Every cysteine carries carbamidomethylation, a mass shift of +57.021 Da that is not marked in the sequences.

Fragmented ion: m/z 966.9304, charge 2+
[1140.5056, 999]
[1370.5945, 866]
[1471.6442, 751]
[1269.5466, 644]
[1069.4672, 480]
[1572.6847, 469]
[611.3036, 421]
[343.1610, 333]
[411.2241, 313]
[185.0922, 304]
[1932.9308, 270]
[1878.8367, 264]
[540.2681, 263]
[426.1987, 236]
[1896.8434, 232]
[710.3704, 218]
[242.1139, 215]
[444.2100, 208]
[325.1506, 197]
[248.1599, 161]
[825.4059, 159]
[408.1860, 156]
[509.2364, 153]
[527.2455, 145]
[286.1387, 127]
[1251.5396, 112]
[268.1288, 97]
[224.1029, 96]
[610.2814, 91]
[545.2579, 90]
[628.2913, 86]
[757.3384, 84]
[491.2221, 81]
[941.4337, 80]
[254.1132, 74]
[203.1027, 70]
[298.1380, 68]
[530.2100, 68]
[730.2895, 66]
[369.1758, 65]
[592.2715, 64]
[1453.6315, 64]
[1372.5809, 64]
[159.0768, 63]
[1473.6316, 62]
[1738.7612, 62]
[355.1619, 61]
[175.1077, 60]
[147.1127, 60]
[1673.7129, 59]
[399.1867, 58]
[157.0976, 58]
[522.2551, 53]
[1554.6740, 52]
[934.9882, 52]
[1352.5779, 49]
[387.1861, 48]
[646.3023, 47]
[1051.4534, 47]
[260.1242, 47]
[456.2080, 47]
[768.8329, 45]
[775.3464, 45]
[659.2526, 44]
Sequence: ASTTTTTEAEDDVAEYTK - 0.99
Cleavages seen: 15 of 17
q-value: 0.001
Protein: Thioredoxin domain-containing protein (SMACR_01003, A0A8S8ZHF7)
Precursor neutral mass: 1931.846 Da
Termini: one end was not made by the enzyme
Order not shown by the fragments: A1-S2, E10-D11
Peak identities: 1140.5056 = y(10), 1370.5945 = y(12), 1471.6442 = y(13), 1269.5466 = y(11), 1069.4672 = y(9), 1572.6847 = y(14), 611.3036 = y(5), 343.1610 = b(4)-H2O, 411.2241 = y(3), 185.0922 = int(TT-H2O), 540.2681 = y(4), 710.3704 = y(6), 242.1139 = b(3)-H2O, 444.2100 = b(5)-H2O, 248.1599 = y(2), 825.4059 = y(7), 286.1387 = int(DVA), 1251.5396 = y(11)-H2O, 545.2579 = b(6)-H2O, 203.1027 = int(TT), 1453.6315 = y(13)-H2O, 159.0768 = b(2), 175.1077 = int(TT-CO), 147.1127 = y(1), 522.2551 = y(4)-H2O, 1554.6740 = y(14)-H2O, 1352.5779 = y(12)-H2O, 646.3023 = b(7)-H2O, 1051.4534 = y(9)-H2O, 260.1242 = b(3), 775.3464 = b(8)-H2O

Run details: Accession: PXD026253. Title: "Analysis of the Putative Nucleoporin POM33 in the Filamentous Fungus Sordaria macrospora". Organism of origin: Sordaria macrospora. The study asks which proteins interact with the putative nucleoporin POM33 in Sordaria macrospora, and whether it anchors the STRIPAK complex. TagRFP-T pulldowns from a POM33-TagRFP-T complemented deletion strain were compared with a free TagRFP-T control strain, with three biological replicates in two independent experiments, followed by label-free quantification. Conditions of this sample: material: mycelium; medium: biomalt maize medium (BMM), liquid; time: 3 days growth; extract: anti-TagRFP-T pulldown, in-gel tryptic digest. The proteins had been digested by trypsin. The experiment used Q Exactive HF as its mass spectrometer. Fragments with a clear isotope pattern were recalculated as singly charged ions.